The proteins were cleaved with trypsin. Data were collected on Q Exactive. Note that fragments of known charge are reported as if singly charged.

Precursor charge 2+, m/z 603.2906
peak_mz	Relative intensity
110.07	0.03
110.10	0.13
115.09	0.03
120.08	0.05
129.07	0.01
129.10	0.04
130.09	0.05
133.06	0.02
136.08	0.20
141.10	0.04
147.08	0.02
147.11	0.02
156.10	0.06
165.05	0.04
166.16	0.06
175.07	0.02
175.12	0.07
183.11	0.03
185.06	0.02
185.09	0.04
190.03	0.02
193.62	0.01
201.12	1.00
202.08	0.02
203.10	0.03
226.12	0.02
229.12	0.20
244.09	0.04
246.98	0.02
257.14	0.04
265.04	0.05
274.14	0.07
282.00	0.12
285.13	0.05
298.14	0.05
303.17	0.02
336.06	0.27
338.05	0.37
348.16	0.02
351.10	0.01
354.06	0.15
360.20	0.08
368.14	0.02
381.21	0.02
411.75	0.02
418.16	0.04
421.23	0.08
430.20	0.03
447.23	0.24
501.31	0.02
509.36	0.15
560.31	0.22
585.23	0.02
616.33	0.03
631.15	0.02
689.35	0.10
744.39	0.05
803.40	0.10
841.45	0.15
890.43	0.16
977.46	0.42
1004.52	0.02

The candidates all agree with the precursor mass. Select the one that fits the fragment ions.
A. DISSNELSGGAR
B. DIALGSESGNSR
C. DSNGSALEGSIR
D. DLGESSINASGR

(A)
Counting the matched b and y ions gives 10 for A, 3 for B, 1 for C and 3 for D.

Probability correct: 0.99
Fragment ions: 129.07 [GA internal], 147.08 [SS-CO internal], 175.07 [SS internal], 175.12 [y1], 201.12 [a2], 202.08 [SN internal], 229.12 [b2], 244.09 [NE internal], 298.14 [b3-H2O], 303.17 [y3], 360.20 [y4], 418.16 [SSNE internal], 430.20 [y5-NH3], 447.23 [y5], 560.31 [y6], 689.35 [y7], 803.40 [y8], 890.43 [y9], 977.46 [y10]